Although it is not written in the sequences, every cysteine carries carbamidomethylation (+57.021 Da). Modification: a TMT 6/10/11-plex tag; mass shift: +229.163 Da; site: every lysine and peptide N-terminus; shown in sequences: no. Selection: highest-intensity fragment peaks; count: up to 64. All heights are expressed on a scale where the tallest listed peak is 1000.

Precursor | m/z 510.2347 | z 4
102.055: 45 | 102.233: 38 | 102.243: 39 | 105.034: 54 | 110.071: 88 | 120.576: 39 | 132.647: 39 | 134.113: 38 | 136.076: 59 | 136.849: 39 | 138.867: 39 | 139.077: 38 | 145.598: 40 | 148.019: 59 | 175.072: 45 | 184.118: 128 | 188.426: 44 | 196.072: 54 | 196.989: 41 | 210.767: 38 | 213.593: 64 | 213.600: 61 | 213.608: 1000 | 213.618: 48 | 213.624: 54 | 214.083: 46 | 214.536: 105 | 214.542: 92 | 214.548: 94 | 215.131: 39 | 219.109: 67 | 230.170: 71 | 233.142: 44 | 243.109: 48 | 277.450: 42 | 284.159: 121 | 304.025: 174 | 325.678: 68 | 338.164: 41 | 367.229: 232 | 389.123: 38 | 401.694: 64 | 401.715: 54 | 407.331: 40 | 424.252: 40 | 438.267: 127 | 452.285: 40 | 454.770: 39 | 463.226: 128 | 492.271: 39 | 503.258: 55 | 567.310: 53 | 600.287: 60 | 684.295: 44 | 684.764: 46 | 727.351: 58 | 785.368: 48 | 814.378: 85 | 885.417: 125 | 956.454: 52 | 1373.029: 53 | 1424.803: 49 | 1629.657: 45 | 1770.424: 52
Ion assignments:
y5 463.226
y6 +H 600.287
y8 +GQ 785.368
b1 +H 367.229
b1(2+) 184.118
b2 +G 424.252
imm(H) 110.071
imm(Y) 136.076
cleaved tag 230.170
Proposed peptide: HGSSSGSSSSYGQHGSGSR 90%
Mods: only the fixed ones
Calculated mass: 2036.9099 Da
Precursor mass error: -0.1 ppm
Bonds covered: 5 of 18
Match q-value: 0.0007
Organism: Homo sapiens
Precursor neutral mass: 2036.910 Da
Order taken from the database: S3-Y11, G12-Q13, G15-R19

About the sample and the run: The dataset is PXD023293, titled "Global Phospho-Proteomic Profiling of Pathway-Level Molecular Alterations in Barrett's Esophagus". Taxonomy: Homo sapiens. Conditions of this sample: material: esophageal biopsy; multiplexed: Barrett's esophagus, paired adjacent normal and non-Barrett's control biopsies. Proteolysis was carried out with trypsin. Instrument = Q Exactive HF-X. Fragment m/z values are singly charged equivalents where a charge could be assigned, and as recorded otherwise.